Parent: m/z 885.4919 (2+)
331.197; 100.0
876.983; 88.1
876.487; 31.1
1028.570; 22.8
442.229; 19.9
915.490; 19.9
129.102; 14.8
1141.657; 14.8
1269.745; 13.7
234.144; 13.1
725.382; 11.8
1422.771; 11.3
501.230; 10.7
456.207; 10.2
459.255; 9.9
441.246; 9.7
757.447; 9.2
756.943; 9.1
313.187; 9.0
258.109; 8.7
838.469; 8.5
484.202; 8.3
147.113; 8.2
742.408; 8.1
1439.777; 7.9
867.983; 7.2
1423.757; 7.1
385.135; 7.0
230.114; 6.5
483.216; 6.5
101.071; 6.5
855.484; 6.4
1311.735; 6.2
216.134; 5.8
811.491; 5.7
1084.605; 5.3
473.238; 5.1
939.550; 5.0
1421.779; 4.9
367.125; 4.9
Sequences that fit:
1) QESGVKIITQQVQPSK (confident, 99%)
PTMs: none; Formula: C76H132N22O26; Precursor mass error: +0.5 ppm; Explained intensity: 94%; Precursor neutral mass: 1768.969 Da; Residues whose order the peaks leave open: Q1-E2, S3-V5, T9-Q10, Q11-V12
Peaks accounted for:
ion	m/z
a1	101.07
y1-H2O	129.10
y1	147.11
y2-H2O	216.13
a2	230.11
y2	234.14
b2	258.11
y3-H2O	313.19
y3	331.20
b4-NH3	385.14
y4-H2O	441.25
y4-NH3	442.23
y4	459.26
a5	473.24
b5-H2O	483.22
b5-NH3	484.20
b5	501.23
b7-NH3	725.38
b7	742.41
y14²⁺	756.94
y14²⁺ M+1	757.45
b8-NH3	838.47
b8	855.48
prec-H2O²⁺	876.49
prec-NH3²⁺	876.98
y8	915.49
y9	1028.57
b10	1084.61
y10	1141.66
y11	1269.75
b12	1311.74
b13-H2O	1421.78
b13-NH3	1422.77
b13-NH3 M+1	1423.76
b13	1439.78

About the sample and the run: Sample details: run type: standard; material: synthetic tryptic peptide pool. Fragmentation: HCD; instrument: Orbitrap Fusion ETD. The peptides are synthetic standards.